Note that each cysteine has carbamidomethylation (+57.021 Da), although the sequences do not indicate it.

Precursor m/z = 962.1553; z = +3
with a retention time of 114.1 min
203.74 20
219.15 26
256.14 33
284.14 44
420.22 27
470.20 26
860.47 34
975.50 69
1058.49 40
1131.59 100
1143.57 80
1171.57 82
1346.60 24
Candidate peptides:
1. VFEERDPANLPWGELGVDVVIESTGR 60%
Precursor neutral mass: 2883.444 Da
Interpreted peaks:
420.22: y4
860.47: y8
975.50: y9
1131.59: y11
1058.49: b9
1171.57: b10
219.15: a2
1143.57: a10
256.14: internal PW-28
284.14: internal PW
470.20: internal PWGE

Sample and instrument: Sample organism: Microbacterium sp. LEw-1055. Recorded for this sample: strain: Viu22. For digestion, trypsin was used. Acquired on Q Exactive HF.